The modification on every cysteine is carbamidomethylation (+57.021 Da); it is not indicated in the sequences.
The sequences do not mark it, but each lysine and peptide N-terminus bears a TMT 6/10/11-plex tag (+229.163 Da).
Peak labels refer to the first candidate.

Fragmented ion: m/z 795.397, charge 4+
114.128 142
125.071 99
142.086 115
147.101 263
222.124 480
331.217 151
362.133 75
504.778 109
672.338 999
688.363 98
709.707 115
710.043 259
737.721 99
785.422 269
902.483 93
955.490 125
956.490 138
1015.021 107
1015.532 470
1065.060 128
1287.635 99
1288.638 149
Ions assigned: {"331.217": "b1", "672.338": "b4", "688.363": "y6", "785.422": "b5", "955.490": "b7-H3PO4", "956.490": "b7-H3PO4 iso1", "1015.021": "y16^2", "1287.635": "y11", "1288.638": "y11 iso1"}
Possible identities:
* TPEDIST[Phospho]PPEGTKPCLQTPVTSER, probability 55%
* TPEDIS[Phospho]TPPEGTKPCLQTPVTSER, probability 25%
* other, probability 20%
These differ only in where the modification sits.
Neutral mass: 3177.559 Da

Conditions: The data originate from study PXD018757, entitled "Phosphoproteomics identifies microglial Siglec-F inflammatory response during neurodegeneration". Sample from Mus musculus. Protease used: trypsin. Fragmentation was done with HCD.